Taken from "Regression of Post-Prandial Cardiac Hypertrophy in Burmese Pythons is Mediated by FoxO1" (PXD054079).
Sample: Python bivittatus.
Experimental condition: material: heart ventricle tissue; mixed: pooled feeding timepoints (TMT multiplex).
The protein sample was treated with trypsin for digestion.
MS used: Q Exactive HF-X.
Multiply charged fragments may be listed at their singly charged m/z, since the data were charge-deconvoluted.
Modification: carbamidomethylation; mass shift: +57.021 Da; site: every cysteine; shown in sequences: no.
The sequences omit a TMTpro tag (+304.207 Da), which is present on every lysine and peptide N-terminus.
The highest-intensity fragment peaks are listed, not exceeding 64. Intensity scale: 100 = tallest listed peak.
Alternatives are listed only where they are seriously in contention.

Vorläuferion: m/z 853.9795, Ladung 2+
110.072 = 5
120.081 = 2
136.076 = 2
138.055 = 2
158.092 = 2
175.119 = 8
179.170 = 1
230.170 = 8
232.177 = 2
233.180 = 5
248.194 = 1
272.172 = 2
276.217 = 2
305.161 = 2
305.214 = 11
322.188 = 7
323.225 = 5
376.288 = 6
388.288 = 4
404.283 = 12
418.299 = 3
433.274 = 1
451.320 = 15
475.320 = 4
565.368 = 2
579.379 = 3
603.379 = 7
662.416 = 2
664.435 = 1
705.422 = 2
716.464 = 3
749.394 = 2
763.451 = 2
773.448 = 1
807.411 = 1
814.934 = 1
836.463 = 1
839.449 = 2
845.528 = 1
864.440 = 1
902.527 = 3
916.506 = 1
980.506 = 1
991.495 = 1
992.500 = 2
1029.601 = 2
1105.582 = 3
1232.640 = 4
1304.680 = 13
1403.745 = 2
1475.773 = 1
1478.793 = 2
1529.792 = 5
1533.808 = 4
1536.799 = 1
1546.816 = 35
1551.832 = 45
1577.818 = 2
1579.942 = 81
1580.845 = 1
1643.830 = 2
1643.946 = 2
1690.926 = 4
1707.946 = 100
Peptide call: VAQIQNAGLGEFR (90%)
Mods: only the fixed ones; Chemical formula: C69[13C]7H124N20[15N]2O22; Calculated monoisotopic mass: 1705.9436 Da; Cleavages seen: 8 of 12; Protein: Pre-mRNA-splicing factor ISY1 homolog (ISY1, A0A9F2N8Y6); Location: 57-69; Organism: Python bivittatus; Precursor neutral mass: 1705.944 Da; Order taken from the database: Q5-N6, G8-E11
Assigned peaks:
m/z 120.081: imm F
m/z 158.092: y1-NH3
m/z 175.119: y1
m/z 305.161: y2-NH3
m/z 305.214: tag ion
m/z 322.188: y2
m/z 376.288: a1
m/z 404.283: b1
m/z 475.320: b2
m/z 603.379: b3
m/z 716.464: b4
m/z 749.394: y7
m/z 991.495: y9
m/z 1029.601: b7
m/z 1232.640: y11